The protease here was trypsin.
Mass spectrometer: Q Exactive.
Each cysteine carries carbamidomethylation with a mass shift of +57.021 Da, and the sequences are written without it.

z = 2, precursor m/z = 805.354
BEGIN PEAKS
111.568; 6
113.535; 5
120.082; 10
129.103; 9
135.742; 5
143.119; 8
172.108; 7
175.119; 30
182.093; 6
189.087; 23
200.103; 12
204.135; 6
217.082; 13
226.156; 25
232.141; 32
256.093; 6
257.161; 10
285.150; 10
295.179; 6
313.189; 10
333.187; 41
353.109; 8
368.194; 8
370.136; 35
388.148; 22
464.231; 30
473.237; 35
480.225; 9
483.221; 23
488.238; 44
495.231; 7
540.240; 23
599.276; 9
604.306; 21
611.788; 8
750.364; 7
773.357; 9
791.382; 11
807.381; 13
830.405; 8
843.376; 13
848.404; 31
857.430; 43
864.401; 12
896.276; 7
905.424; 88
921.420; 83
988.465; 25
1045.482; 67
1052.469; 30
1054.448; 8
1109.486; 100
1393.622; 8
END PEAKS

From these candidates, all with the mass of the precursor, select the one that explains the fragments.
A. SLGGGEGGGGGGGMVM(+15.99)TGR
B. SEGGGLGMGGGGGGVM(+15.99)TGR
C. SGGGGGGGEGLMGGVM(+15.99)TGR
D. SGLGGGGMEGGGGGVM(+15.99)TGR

Select B (SEGGGLGMGGGGGGVM(+15.99)TGR).

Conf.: 90%
Other contenders: SEGGGLGM(+15.99)GGGGGGVMTGR (confidence 10%)
What each peak is under the best match: [(1109.49, "y13"), (921.42, "y11"), (1045.48, "y13-CH4SO"), (857.43, "y11-CH4SO"), (333.19, "y3"), (370.14, "b5-H2O"), (232.14, "y2"), (1052.47, "y12"), (175.12, "y1"), (988.47, "y12-CH4SO"), (483.22, "b6-H2O"), (189.09, "a2"), (540.24, "b7-H2O"), (388.15, "b5"), (217.08, "b2"), (807.38, "y9"), (864.40, "y10"), (773.36, "precursor-CH4SO 2+"), (480.23, "y4"), (1393.62, "y17"), (611.79, "y14 2+"), (750.36, "y8"), (256.09, "b3-H2O")]